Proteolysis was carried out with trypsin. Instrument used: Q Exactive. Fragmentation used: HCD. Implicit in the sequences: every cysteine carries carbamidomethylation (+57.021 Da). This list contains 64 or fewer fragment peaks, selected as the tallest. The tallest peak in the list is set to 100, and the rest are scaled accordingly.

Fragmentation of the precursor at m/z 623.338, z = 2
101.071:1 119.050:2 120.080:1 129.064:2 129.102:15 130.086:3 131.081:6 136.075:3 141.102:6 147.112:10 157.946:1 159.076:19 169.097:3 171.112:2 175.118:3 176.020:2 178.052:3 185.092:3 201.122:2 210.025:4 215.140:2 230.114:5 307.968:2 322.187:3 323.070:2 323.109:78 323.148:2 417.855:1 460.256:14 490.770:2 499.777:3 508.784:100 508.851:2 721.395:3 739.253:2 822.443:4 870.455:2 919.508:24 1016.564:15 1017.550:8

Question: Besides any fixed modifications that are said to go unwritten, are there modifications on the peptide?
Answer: Negative.

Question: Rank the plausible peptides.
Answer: SAAPPTTATTSLK
Estimated probability: 0.99

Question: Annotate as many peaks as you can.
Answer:
y1-H2O	129.10
y1-NH3	130.09
a2	131.08
int(AP-CO)	141.10
y1	147.11
b2	159.08
int(AP)	169.10
int(SL)	201.12
b3	230.11
y9 2+	460.26
y10-H2O 2+	499.78
y10 2+	508.78
y8	822.44
y9	919.51
y10	1016.56

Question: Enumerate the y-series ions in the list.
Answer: y1, y8, y9 and y10.

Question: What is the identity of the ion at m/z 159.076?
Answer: Peak m/z 159.076 -> b2: the first 2 residues (SA), charge 1+.